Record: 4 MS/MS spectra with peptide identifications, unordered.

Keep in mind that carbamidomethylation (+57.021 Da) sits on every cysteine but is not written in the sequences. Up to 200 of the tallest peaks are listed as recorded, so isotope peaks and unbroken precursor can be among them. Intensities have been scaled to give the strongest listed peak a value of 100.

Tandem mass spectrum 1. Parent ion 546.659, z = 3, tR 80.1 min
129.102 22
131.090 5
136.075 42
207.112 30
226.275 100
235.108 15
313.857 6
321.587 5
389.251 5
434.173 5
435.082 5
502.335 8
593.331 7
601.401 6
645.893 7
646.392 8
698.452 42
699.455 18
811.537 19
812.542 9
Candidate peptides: {"AYITSYKLPVIITR": 0.99}
Organism: Chlamydomonas reinhardtii
Fragment annotation:
- 136.075: imm Y
- 207.112: a2
- 235.108: b2
- 389.251: y3
- 502.335: y4
- 601.401: y5
- 645.893: y11(2+)
- 646.392: y11(2+) M+1
- 698.452: y6
- 699.455: y6 M+1
- 811.537: y7
- 812.542: y7 M+1

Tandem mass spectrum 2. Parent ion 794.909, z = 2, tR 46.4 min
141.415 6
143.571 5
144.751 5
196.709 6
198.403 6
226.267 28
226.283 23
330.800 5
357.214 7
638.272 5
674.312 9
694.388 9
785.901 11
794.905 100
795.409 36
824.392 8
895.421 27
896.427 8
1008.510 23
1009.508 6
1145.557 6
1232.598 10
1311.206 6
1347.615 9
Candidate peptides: {"KLDSHLAEQFSTGR": 0.90}
Organism: Chlamydomonas reinhardtii
Fragment annotation:
- 357.214: b3
- 674.312: y12(2+)
- 694.388: b6
- 785.901: precursor-18(2+)
- 794.905: precursor(2+)
- 795.409: precursor(2+) M+1
- 824.392: y7
- 895.421: y8
- 896.427: y8 M+1
- 1008.510: y9
- 1009.508: y9 M+1
- 1145.557: y10
- 1232.598: y11
- 1347.615: y12

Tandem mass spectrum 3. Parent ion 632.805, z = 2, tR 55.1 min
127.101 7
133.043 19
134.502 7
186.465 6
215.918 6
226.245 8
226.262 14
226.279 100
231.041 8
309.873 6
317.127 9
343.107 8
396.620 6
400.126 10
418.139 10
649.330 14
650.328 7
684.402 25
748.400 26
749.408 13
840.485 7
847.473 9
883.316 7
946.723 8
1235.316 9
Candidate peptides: {"EACGVVVDM(ox)IR": 0.90}
Organism: Chlamydomonas reinhardtii
Fragment annotation:
- 133.043: imm C(cam)
- 317.127: internal CGV
- 343.107: b3-18
- 400.126: b4-18
- 418.139: b4
- 649.330: y5
- 650.328: y5 M+1
- 684.402: y6-64
- 748.400: y6
- 749.408: y6 M+1
- 847.473: y7

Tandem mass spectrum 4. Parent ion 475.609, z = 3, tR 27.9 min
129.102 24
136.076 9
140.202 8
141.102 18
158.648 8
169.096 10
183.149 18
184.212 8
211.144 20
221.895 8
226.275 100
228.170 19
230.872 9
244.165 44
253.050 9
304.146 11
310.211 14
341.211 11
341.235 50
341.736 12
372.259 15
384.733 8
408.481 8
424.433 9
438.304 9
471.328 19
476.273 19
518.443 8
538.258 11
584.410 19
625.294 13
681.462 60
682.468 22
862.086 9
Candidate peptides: {"APATAGSSTPIVKPK": 0.90}
Organism: Chlamydomonas reinhardtii
Fragment annotation:
- 129.102: y1-18
- 141.102: a2
- 169.096: b2
- 183.149: internal PI-28
- 211.144: internal PI
- 228.170: internal VK
- 244.165: y2
- 310.211: internal PIV
- 341.235: y6(2+)
- 341.736: y6(2+) M+1
- 372.259: y3
- 438.304: internal PIVK
- 471.328: y4
- 538.258: b7-18
- 584.410: y5
- 625.294: b8-18
- 681.462: y6
- 682.468: y6 M+1

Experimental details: Species in the dataset: Synechocystis sp. PCC 6803 and Chlamydomonas reinhardtii. Conditions of this sample: extract: co-immunoprecipitation eluate, in-gel trypsin digest. The digesting enzyme was trypsin. Dissociation method: HCD.